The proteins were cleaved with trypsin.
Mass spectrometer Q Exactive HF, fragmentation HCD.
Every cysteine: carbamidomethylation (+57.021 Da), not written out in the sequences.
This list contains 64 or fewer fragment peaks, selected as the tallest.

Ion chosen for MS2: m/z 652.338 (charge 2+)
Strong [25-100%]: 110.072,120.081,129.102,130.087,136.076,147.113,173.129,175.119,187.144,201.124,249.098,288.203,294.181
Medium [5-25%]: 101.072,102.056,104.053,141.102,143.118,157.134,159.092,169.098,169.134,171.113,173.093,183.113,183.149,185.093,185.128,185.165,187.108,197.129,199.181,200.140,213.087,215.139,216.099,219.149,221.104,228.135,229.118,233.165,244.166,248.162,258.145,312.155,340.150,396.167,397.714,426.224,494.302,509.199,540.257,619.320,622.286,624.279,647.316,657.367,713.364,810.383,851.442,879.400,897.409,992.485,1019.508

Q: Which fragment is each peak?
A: 101.072 = immonium Q | 102.056 = immonium E | 110.072 = immonium H | 120.081 = immonium F | 129.102 = y1-18 | 130.087 = y1-17 | 136.076 = immonium Y | 143.118 = internal LG-28 | 147.113 = y1 | 171.113 = internal LG | 173.129 = internal SI-28 | 183.113 = internal SI-18 | 201.124 = internal SI | 213.087 = a2 | 229.118 = internal EV | 294.181 = y2 | 312.155 = a3 | 340.150 = b3 | 397.714 = y6(2+) | 426.224 = y7(2+) | 494.302 = y4 | 619.320 = a6 | 647.316 = b6 | 657.367 = y5 | 810.383 = b7 | 851.442 = y7 | 879.400 = b8-18 | 897.409 = b8 | 992.485 = b9-18

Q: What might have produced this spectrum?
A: (pyro)-QEVLGHYSIFK
Probability: 0.99

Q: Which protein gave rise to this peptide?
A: Spectrin alpha chain (spc-1, Q21408, Caenorhabditis elegans), residues 37 to 47.

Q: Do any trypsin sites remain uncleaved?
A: No.

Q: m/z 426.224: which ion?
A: It is y7(2+) at m/z 426.224: the last 7 residues (GHYSIFK), charge 2+.

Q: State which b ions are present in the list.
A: b3, b6, b7 and b8.